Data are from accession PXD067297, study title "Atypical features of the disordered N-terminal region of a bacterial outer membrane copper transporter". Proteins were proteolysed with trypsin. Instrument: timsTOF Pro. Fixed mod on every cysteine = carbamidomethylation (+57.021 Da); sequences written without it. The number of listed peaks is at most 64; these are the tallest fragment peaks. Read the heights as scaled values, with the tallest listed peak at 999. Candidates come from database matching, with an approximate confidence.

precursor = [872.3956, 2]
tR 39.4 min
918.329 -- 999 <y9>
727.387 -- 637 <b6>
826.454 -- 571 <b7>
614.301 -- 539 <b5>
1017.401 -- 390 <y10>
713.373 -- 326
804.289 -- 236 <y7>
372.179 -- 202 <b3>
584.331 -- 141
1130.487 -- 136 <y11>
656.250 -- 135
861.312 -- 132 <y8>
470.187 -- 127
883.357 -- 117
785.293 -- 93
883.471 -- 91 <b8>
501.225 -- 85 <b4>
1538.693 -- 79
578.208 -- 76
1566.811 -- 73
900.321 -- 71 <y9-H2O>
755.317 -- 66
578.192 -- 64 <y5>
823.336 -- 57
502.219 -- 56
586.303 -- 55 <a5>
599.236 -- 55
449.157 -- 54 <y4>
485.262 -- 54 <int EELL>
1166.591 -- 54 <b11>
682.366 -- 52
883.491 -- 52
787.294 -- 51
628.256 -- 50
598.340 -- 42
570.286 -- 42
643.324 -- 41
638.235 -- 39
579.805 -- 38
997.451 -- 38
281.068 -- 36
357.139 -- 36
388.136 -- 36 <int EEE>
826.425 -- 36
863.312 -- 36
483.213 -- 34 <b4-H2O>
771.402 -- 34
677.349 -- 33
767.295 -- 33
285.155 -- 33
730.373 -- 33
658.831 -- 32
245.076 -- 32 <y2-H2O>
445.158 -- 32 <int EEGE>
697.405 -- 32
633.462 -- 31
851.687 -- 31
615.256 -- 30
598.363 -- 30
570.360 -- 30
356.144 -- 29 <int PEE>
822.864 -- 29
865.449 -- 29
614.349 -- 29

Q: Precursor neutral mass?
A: Take the m/z, subtract 1.00728, multiply what remains by 2, and you get 1742.777 Da.

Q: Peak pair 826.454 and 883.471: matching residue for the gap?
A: The observed gap, 57.017, agrees with the residue mass of glycine (G), 57.021.

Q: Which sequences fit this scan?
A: IEEELLVGGPEEGEED
Estimated confidence: secure, 99%

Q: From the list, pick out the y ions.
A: y4, y5, y7, y8, y9, y10 and y11.

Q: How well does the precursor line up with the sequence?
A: The error is +1.8 ppm, given a calculated m/z of 872.3940.

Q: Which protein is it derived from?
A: Protein RecA (recA, B8H3I7), residues 341 to 356.

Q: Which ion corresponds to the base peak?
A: What appears at m/z 918.329 is y9, namely the last 9 residues (GGPEEGEED), charge 1+.